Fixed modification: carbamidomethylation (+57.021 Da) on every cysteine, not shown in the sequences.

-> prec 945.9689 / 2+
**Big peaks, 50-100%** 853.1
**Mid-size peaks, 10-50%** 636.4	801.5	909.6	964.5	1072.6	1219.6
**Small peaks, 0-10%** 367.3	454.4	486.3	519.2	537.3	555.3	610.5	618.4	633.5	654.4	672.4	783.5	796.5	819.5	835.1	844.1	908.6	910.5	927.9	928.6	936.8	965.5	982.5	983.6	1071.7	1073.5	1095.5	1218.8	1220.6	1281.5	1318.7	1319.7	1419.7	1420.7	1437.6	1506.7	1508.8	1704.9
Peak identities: {"y9": 909.6, "y10": 1072.6, "y11": 1219.6, "y12": 1318.7, "y16^2": 853.1, "b7": 672.4, "b8": 819.5, "b9": 982.5, "b14": 1437.6, "b15": 1508.8, "y16-18^2": 844.1, "b6-18": 555.3, "b7-18": 654.4, "b8-18": 801.5, "b9-18": 964.5, "y9 iso1": 910.5, "b9 iso1": 983.6, "y10 iso1": 1073.5, "y11 iso1": 1220.6, "y12 iso1": 1319.7}
Sequence: SVPTSTVFYPSDGVATEK[+6.0201]
Posterior probability: 90%
Molecular formula: C78[13C]6H129N19O30 | Mass error: -6.4 ppm | Explained intensity: 82% | Cleavages seen: 7 of 17 | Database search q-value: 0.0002 | Species: Homo sapiens | Observed mass: 1889.923 Da | Order not fixed by the main ion series: S1-V2, P3-T6, P10-V14, T16-K18

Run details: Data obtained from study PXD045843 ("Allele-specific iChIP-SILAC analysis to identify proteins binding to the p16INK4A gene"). Species of origin: Homo sapiens. Sample conditions: strain: HCT116; material: cells; treatment: anti-FLAG immunoprecipitation (iChIP of p16INK4A locus). Digested with trypsin. The spectra come from LTQ Orbitrap Velos, and fragmentation was by CID. Fragment tolerance: 0.5 m/z.